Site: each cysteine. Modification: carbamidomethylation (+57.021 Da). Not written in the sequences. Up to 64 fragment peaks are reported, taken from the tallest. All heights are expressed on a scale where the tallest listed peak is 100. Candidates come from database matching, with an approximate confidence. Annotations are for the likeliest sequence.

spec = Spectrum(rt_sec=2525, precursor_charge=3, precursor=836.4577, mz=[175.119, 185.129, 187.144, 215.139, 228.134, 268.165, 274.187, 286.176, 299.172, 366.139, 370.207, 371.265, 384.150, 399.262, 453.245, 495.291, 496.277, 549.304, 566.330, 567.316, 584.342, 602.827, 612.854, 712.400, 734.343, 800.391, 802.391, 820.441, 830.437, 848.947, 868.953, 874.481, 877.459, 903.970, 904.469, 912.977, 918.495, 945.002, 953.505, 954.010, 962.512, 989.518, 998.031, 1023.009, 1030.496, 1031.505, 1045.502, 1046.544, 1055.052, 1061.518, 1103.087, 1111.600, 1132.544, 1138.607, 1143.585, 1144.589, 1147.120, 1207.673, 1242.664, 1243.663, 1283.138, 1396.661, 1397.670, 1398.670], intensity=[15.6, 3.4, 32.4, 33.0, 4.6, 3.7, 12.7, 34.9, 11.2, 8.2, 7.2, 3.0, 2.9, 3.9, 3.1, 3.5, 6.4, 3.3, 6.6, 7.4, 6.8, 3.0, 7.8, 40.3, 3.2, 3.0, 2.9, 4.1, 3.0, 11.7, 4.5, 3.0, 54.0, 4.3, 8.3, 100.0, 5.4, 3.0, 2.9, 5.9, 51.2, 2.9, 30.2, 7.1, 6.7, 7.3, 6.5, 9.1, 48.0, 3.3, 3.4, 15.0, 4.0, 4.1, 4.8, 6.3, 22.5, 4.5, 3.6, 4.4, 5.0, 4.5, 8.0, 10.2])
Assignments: y1 at 175.119; internal-LA at 185.129; a2 at 187.144; b2 at 215.139; internal-LN at 228.134; b3-H2O at 268.165; b3 at 286.176; internal-ALN at 299.172; internal-ALNA at 370.207; a4 at 371.265; b4 at 399.262; b5-H2O at 495.291; b5-NH3 at 496.277; b6-H2O at 566.330; b6-NH3 at 567.316; b6 at 584.342; y11 2+ at 612.854; y13 2+ at 712.400; y15 2+ at 820.441; y16 2+ at 848.947; y17-NH3 2+ at 868.953; y17 2+ at 877.459; y18-H2O 2+ at 903.970; y18-NH3 2+ at 904.469; y18 2+ at 912.977; y19-H2O 2+ at 953.505; y19-H2O 2+ M+1 at 954.010; y19 2+ at 962.512; y20-NH3 2+ at 989.518; y20 2+ at 998.031; y21-NH3 2+ at 1046.544; y21 2+ at 1055.052; y22-NH3 2+ at 1103.087; y22 2+ at 1111.600; y23-NH3 2+ at 1138.607; y23 2+ at 1147.120; y11-NH3 at 1207.673
Candidate peptides:
* TLALNAVAGGTDAQPVHGVVFTGRR: firm, 99%
Modifications: none
Chemical formula: C109H179N35O33
Precursor error: +4.3 ppm
Bonds covered: 12 of 24
Source protein: UTP--glucose-1-phosphate uridylyltransferase (galU, Q0RC10)
Species: Frankia alni
Order not shown by the fragments: T1-L2, T11-D12, A13-Q14, P15-R24

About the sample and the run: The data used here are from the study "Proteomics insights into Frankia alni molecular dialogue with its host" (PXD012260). Sample species: Frankia alni ACN14a. Sample details: strain: ACN14a. Cleaved with trypsin. Instrument | Q Exactive.